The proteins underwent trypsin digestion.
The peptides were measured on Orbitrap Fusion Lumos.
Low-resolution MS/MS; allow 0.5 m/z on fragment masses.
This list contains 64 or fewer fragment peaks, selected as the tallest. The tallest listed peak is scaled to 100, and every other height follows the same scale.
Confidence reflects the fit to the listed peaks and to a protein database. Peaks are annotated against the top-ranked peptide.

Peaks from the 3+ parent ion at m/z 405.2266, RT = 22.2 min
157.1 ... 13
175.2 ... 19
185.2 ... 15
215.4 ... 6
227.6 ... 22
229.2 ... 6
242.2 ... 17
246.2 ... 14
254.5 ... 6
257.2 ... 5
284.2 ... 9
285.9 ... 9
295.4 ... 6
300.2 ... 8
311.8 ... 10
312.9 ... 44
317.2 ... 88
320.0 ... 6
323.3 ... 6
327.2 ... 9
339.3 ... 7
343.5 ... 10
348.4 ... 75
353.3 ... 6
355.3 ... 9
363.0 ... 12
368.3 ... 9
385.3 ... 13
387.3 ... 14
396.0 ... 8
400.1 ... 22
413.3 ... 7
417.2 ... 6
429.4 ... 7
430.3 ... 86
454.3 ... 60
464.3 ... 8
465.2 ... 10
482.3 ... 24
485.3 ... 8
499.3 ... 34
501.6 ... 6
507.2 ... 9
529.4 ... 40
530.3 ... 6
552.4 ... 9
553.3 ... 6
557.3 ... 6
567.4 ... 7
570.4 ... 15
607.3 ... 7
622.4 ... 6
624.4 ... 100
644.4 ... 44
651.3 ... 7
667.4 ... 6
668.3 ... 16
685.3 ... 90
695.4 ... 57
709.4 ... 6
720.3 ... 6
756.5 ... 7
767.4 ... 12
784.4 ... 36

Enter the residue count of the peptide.
It has 12 residues.

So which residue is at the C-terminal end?
Arginine (R)

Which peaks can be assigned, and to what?
y1 +R (175.2), y2 +A (246.2), y3 +A (317.2), y4 +I (430.3), y5 +V (529.4), y6 +D (644.4), b3 +KGA (257.2), b4 +Q (385.3), b5 +N (499.3), b6 +A (570.4), b6++ (285.9), b7 +D (685.3), b7++ (343.5), b8 +V (784.4), y3-NH3 (300.2), y4-NH3 (413.3), b4-NH3 (368.3), b5-NH3 (482.3), b7-H2O (667.4), y5 isotope (530.3)

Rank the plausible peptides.
KGAQNADVIAAR
Confidence: 0.99

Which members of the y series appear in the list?
y1, y2, y3, y4, y5 and y6.